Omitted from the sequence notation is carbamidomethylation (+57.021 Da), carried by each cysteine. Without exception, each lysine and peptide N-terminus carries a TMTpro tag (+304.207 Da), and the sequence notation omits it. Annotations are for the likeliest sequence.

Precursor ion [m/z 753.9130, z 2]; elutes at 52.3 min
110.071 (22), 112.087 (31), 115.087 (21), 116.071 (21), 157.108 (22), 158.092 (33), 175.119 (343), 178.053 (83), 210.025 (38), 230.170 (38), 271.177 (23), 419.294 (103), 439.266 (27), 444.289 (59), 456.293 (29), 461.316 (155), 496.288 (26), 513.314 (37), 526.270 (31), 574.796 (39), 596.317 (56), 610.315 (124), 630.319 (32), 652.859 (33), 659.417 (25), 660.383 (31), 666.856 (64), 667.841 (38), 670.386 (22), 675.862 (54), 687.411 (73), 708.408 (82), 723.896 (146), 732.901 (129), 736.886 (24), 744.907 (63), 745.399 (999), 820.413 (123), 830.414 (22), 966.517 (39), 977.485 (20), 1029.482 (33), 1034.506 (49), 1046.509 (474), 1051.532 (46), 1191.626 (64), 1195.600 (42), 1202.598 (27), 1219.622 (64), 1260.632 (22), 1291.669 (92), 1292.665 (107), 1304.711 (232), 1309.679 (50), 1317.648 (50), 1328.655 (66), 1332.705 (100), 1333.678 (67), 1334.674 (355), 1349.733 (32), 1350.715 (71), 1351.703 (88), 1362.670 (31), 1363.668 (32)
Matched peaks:
immonium R-NH3: 112.087
y1-H2O: 157.108
y1-NH3: 158.092
y1: 175.119
y2-NH3: 271.177
y4-NH3: 439.266
y4: 456.293
b1: 461.316
y5-NH3: 496.288
y5: 513.314
b6 2+: 526.270
b7 2+: 574.796
b8 2+: 610.315
a3: 659.417
y6: 660.383
b9 2+: 666.856
b3-NH3: 670.386
b3: 687.411
precursor-H2O 2+: 744.907
precursor-NH3 2+: 745.399
y7: 820.413
b4-NH3: 830.414
b5-NH3: 977.485
y9-NH3: 1029.482
b6-NH3: 1034.506
y9: 1046.509
b6: 1051.532
a8: 1191.626
b8-NH3: 1202.598
b8: 1219.622
a9: 1304.711
b9: 1332.705
Rank 1: RPECFGPALR, probability 99%
Formula: C60[13C]7H108N18[15N]2O17S; Theoretical neutral mass: 1505.8098 Da; Error: +1.1 ppm; Share of listed intensity explained: 62%; Measured neutral mass: 1505.811 Da; Residues whose order the peaks leave open: P2-E3

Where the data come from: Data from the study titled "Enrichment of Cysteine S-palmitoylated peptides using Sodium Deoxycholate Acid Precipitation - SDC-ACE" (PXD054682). Species listed for the study: Acyrthosiphon pisum and Mus musculus. Experimental condition: material: tissue membrane protein fraction (pooled TMT mix of six tissues); tmt channels: kidney, heart, brain, liver, brown adipose tissue, white adipose tissue (2 replicates each), tissue mixture; extract: SDC-ACE enriched de-palmitoylated peptides; method: TMTpro labelling, high pH RP fractionation, Orbitrap Exploris 480, HCD; fraction: high pH fraction 05. Digestion of the proteins employed trypsin. These are HCD spectra.